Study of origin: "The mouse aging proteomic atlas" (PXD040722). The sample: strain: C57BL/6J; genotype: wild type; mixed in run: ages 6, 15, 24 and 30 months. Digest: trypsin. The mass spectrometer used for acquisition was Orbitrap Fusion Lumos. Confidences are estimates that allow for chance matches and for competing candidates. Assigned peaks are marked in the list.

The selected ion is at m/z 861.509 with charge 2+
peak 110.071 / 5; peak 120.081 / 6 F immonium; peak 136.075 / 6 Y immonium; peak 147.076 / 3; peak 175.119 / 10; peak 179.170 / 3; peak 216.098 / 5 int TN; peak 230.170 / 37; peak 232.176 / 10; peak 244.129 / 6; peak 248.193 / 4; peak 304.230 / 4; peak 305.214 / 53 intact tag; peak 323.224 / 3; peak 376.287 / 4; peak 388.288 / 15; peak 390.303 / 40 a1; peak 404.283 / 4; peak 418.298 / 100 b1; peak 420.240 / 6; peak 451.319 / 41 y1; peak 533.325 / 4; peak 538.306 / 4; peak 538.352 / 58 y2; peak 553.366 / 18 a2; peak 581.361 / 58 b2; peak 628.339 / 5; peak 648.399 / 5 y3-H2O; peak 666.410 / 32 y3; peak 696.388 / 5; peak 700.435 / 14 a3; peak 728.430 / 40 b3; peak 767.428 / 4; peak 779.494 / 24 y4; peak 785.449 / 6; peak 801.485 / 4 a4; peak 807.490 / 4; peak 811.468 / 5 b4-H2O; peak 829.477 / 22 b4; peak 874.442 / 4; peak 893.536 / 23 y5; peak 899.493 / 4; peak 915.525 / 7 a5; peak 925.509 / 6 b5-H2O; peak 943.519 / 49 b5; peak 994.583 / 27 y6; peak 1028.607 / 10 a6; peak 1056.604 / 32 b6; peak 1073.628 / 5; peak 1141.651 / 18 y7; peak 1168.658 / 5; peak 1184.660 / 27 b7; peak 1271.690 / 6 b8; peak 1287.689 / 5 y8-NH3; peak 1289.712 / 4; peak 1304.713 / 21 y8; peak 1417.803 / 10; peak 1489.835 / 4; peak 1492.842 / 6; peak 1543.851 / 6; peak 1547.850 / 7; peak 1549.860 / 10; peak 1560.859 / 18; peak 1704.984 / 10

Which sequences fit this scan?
{"[TMTpro]-LYFTNLQSK[TMTpro]": "99%"}